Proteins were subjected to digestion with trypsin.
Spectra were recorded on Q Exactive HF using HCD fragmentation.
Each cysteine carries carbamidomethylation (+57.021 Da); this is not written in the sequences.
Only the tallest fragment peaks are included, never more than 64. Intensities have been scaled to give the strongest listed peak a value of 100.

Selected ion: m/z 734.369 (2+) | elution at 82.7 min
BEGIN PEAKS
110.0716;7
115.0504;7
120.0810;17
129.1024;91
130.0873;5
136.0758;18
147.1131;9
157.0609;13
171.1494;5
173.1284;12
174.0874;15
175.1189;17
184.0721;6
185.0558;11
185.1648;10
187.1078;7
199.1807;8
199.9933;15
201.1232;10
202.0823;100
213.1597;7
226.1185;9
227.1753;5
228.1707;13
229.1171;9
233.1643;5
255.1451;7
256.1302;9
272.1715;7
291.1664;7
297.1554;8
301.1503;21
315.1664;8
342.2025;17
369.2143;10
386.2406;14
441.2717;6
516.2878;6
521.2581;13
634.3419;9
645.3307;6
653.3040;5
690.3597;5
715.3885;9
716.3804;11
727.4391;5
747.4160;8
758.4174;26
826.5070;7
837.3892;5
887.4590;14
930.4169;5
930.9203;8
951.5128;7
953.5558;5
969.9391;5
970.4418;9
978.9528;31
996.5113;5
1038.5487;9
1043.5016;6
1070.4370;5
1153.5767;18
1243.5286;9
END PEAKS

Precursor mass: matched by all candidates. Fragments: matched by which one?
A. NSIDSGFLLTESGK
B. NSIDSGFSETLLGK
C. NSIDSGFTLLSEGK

Chosen: A (NSIDSGFLLTESGK). b and y ions matched to peaks: 9 for A, 7 for B and 7 for C.

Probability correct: 99%
Explained peaks: immonium F at 120.08; y1-H2O at 129.10; y1-NH3 at 130.09; y1 at 147.11; a2 at 174.09; b2-H2O at 184.07; b2-NH3 at 185.06; y2-NH3 at 187.11; b2 at 202.08; y3 at 291.17; b3-H2O at 297.16; b3 at 315.17; y5 at 521.26; y6 at 634.34; y9 at 951.51; y10 at 1038.55; y11 at 1153.58